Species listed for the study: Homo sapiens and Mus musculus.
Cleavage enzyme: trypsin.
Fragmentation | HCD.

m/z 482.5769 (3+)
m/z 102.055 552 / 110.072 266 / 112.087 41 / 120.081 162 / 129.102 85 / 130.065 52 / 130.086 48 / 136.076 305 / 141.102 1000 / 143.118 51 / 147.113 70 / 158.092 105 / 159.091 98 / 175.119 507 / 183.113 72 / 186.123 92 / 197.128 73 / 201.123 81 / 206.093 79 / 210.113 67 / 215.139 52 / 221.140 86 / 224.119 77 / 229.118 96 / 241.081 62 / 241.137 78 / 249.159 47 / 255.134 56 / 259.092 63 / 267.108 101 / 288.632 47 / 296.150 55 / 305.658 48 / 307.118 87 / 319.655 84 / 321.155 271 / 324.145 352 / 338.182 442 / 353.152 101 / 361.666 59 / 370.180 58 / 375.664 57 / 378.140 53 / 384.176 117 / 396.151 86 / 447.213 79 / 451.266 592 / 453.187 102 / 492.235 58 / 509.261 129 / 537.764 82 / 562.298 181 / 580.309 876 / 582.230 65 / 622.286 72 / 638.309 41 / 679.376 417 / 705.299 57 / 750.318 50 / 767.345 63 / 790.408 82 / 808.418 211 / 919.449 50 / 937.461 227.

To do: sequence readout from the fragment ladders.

Converting the precursor at m/z 482.5769 (3+) to neutral mass gives 1444.709 Da.

Beginning at water plus a proton (19.018), read the y ions from the C-terminus:
y1 175.119: +156.101 = R
y2 338.182: +163.063 = Y
y3 451.266: +113.084 = L/I
y4 580.309: +129.043 = E
y5 679.376: +99.067 = V
y6 808.418: +129.042 = E
y7 937.461: +129.043 = E
Subtracting the last y ion from MH+: 508.26 = a gap of unknown composition

b-ion ladder, read starting at the N-terminus, from a single proton (1.007):
b1 186.123: +185.116 = K with the terminal +57.02
b3 509.261: +323.138 = a gap that could be H + W
b4 638.309: +129.048 = E
b5 767.345: +129.036 = E

That gives [+57.0215]-K(323.138 Da)EEVELYR; these steps do not settle the rest. Leu and Ile weigh the same, so both are written L.

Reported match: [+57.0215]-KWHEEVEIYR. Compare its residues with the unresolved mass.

323.138: WH, 323.138 by calculation
The whole peptide comes to 1444.710 Da, against 1444.709 measured.

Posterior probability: 90%
Ion assignments: 102.055 -> immonium E | 110.072 -> immonium H | 112.087 -> immonium R-NH3 | 136.076 -> immonium Y | 158.092 -> y_1-NH3 | 159.091 -> immonium W | 175.119 -> y_1 | 186.123 -> b_1 | 201.123 -> internal EV-CO | 229.118 -> internal EV | 241.081 -> internal EE-H2O | 255.134 -> b_3++ | 259.092 -> internal EE | 267.108 -> internal HE | 296.150 -> internal WH-CO | 319.655 -> b_4++ | 321.155 -> y_2-NH3 | 324.145 -> internal WH | 338.182 -> y_2 | 375.664 -> b_5-NH3++ | 378.140 -> internal HEE-H2O | 384.176 -> b_5++ | 396.151 -> internal HEE | 451.266 -> y_3 | 453.187 -> internal WHE | 492.235 -> b_3-NH3 | 509.261 -> b_3 | 537.764 -> y_8++ | 562.298 -> y_4-H2O | 580.309 -> y_4 | 582.230 -> internal WHEE | 622.286 -> y_9-NH3++ | 638.309 -> b_4 | 679.376 -> y_5 | 750.318 -> b_5-NH3 | 767.345 -> b_5 | 790.408 -> y_6-H2O | 808.418 -> y_6 | 919.449 -> y_7-H2O | 937.461 -> y_7